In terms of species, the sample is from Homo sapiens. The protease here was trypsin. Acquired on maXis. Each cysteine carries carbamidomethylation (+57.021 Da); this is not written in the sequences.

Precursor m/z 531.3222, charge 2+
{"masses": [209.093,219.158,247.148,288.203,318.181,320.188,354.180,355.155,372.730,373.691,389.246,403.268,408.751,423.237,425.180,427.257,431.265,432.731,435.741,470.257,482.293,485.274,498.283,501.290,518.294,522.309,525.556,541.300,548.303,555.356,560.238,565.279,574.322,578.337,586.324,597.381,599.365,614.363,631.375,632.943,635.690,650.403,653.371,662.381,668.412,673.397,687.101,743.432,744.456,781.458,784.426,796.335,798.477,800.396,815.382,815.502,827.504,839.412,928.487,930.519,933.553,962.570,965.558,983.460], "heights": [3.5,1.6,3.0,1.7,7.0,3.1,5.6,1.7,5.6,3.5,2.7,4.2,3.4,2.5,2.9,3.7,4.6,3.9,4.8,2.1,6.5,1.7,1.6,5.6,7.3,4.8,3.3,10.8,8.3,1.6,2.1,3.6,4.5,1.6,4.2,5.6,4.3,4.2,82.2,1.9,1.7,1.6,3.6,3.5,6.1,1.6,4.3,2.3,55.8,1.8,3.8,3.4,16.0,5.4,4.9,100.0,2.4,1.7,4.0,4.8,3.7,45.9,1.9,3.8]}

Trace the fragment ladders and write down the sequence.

In neutral form, the 2+ precursor at m/z 531.3222 has a mass of 1060.630 Da.

y-ion ladder, read starting at the C-terminus, from H2O plus a proton (19.018):
y 389.246: +370.228 = a stretch that the mass alone does not identify
y 518.294: +129.048 = E
y 631.375: +113.081 = L/I
y 744.456: +113.081 = L/I
y 815.502: +71.046 = A
y 962.570: +147.068 = F
Whole peptide (MH+) minus the last y ion: 99.07 = V

b-ion ladder, read starting at the N-terminus, from a single proton (1.007):
b2 247.148: +246.141 = a gap consistent with F + V
b3 318.181: +71.033 = A
b4 431.265: +113.084 = L/I
b6 673.397: +242.132 = a gap consistent with E + L/I, or K + N
From the last b ion to the whole peptide (MH+, less water): 370.23 = a stretch that the mass alone does not identify

These singly charged ions give only part of the sequence: VFALLE[370.228 Da]. Each L may be isoleucine.

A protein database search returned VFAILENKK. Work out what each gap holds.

370.228 = NKK (calculated 370.233)
Whole peptide: calculated 1060.628 Da, measured 1060.630.

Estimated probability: 99%
Fragment ions: 389.246 [y3]; 518.294 [y4]; 631.375 [y5]; 744.456 [y6]; 372.730 [y6^2+]; 815.502 [y7]; 962.570 [y8]; 247.148 [b2]; 318.181 [b3]; 431.265 [b4]; 673.397 [b6]; 614.363 [y5-17]; 798.477 [y7-17]; 403.268 [a4]; 522.309 [precursor-18^2+]; 427.257 [int AILE]; 470.257 [int ILEN]; 485.274 [int LENK]